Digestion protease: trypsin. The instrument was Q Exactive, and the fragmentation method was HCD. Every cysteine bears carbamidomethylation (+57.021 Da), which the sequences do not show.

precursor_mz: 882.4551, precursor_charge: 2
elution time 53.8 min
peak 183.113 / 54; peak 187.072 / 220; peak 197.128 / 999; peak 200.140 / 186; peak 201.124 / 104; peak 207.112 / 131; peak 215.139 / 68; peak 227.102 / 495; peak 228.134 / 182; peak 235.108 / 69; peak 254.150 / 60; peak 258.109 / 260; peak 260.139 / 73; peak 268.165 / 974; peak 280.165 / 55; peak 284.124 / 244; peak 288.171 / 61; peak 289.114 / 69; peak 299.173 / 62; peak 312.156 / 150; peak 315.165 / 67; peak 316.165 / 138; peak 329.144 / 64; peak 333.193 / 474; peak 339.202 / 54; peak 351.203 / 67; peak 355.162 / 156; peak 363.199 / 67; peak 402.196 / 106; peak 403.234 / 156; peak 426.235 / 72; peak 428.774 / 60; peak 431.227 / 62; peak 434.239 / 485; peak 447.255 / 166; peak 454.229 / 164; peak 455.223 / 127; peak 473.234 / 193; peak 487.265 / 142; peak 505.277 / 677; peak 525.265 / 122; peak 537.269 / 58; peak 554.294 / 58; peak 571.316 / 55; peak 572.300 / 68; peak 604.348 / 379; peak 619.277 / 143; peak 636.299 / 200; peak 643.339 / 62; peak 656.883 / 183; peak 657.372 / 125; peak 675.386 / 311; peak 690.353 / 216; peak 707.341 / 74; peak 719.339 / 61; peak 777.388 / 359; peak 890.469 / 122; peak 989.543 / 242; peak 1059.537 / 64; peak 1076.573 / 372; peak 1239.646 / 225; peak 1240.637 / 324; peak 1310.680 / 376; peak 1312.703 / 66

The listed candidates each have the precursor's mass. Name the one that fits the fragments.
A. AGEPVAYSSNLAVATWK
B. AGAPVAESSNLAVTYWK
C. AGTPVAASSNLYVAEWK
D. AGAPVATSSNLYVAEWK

Option A. Match counts for b and y ions: 13 for A, 1 for B, 2 for C and 1 for D.

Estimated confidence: confident, 99%
Peak labels:
  258.109 b3
  268.165 internal-PVA
  284.124 internal-GEP
  289.114 internal-SSN
  299.173 internal-NLA
  315.165 internal-SNL
  316.165 y2-17
  333.193 y2
  355.162 b4
  402.196 internal-SSNL
  426.235 a5
  431.227 internal-PVAY
  434.239 y3
  454.229 b5
  487.265 y4-18
  505.277 y4
  525.265 b6
  604.348 y5
  657.372 y6-18
  675.386 y6
  989.543 y9
  1059.537 y10-17
  1076.573 y10
  1239.646 y11
  1310.680 y12